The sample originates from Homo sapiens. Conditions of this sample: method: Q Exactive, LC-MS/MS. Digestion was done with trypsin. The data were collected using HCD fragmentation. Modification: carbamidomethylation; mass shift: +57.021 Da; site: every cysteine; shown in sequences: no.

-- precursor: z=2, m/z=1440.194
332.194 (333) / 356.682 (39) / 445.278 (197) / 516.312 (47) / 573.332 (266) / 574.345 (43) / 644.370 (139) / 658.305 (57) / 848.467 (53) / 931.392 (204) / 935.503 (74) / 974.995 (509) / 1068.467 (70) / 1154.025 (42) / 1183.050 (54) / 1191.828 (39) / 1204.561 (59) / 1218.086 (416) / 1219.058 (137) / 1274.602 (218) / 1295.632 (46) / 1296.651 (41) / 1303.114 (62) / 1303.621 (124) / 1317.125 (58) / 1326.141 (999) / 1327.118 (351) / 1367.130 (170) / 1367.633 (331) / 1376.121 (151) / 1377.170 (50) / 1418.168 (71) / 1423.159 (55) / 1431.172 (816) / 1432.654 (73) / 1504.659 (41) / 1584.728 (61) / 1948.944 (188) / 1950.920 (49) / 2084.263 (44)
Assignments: 332.194: y3, 445.278: y4, 516.312: y5, 573.332: y6, 644.370: y7, 848.467: y9, 935.503: y10, 974.995: y20^2, 1218.086: y26^2, 1326.141: y28^2, 658.305: b7, 931.392: b10, 1068.467: b11, 1584.728: b16, 1154.025: b24^2, 1274.602: b27^2, 1303.114: b28^2, 1367.130: b29^2, 1317.125: y28-H2O^2, 1431.172: p-H2O^2, 1303.621: b28^2+i, 1367.633: b29^2+i
Putative peptide: IDSEGGVSAN[Deamidated]HTSRATSTATSGFAGAIGQK (near certain, 99%)
PTMs: deamidation on N10
Molecular formula: C118H191N37O47
Calculated monoisotopic mass: 2878.3693 Da
Share of listed intensity explained: 77%
Protein match: Peroxisomal multifunctional enzyme type 2 (HSD17B4, P51659)
Organism: Homo sapiens
Neutral mass: 2878.373 Da
Stretches of unproven order: I1-D2, S3-E4, G5-V7, S8-N10, T12-T16, S17-T20, G22-F23